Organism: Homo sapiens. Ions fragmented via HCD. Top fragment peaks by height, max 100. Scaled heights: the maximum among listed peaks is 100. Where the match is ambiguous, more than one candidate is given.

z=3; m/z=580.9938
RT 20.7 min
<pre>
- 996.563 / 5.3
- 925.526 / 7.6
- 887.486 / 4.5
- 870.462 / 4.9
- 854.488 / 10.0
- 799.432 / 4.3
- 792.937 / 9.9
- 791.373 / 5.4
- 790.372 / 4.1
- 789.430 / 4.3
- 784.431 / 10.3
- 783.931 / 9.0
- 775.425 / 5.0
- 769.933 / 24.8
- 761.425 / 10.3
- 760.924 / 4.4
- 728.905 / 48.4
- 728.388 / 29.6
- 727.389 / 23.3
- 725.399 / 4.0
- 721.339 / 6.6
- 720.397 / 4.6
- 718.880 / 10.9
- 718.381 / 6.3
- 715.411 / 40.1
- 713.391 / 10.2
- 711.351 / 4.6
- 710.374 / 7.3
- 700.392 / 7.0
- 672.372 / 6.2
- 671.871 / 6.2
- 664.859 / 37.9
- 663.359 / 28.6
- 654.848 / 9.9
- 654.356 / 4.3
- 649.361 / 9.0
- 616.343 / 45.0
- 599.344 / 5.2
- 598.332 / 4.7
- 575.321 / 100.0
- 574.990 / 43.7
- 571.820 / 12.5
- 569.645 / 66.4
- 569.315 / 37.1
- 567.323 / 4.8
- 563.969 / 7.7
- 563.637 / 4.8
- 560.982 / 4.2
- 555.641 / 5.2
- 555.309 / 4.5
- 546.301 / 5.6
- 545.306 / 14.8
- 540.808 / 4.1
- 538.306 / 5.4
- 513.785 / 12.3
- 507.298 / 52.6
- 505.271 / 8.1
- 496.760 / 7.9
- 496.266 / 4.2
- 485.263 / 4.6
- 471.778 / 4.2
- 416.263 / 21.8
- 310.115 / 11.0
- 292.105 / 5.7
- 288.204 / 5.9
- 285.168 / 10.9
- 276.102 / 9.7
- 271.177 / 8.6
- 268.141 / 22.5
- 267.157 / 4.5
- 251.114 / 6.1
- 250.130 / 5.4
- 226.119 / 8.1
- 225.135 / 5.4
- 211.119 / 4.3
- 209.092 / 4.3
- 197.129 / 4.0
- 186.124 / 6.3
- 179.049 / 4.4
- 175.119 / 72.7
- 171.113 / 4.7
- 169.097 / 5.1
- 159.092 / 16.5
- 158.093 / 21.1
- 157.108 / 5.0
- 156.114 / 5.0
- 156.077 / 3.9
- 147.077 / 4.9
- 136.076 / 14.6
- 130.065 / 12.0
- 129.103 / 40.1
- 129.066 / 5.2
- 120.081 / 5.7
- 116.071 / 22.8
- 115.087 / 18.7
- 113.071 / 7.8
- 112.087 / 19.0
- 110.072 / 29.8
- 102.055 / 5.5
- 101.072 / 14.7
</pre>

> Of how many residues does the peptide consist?
The peptide has 14 residues.

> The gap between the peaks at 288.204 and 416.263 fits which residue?
The residue matching the gap of 128.059 is glutamine (Q), residue mass 128.059.

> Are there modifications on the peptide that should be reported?
No.

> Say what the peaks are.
{"y1+ +R": 175.119, "y2+ +L": 288.204, "y3+ +Q": 416.263, "y4+ +E": 545.306, "y5+ +A": 616.343, "y6+ +V": 715.411, "y8++ +AR": 471.778, "y9++ +A": 507.298, "y10++ +E": 571.820, "y11++ +W": 664.859, "y12++ +K": 728.905, "y13+++ +R": 538.306, "b2+ +QR": 285.168, "b4+ +KW": 599.344, "b5+ +E": 728.388, "b7+ +AA": 870.462, "b8++ +R": 513.785, "b11++ +VAE": 663.359, "b12++ +Q": 727.389, "b13++ +L": 783.931, "y1-H2O+": 157.108, "y1-NH3+": 158.093, "y2-NH3+": 271.177, "y5-H2O+": 598.332, "y7-NH3+": 854.488, "y8-NH3+": 925.526, "y9-NH3+": 996.563, "y12-NH3++": 720.397, "b2-H2O+": 267.157, "b2-NH3+": 268.141, "b5-H2O+": 710.374, "b8-NH3++": 505.271, "b11-H2O++": 654.356, "b11-NH3++": 654.848, "b12-H2O++": 718.381, "b12-NH3++": 718.880, "b13-NH3++": 775.425, "a1+": 101.072, "a5+": 700.392, "prec-H2O+++": 574.990, "prec-NH3+++": 575.321, "VA internal": 171.113, "E immonium": 102.055, "R-NH3 immonium": 112.087, "W immonium": 159.092, "b13++ 13C": 784.431}

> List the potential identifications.
QRKWEAARVAEQLR (very high, 99%)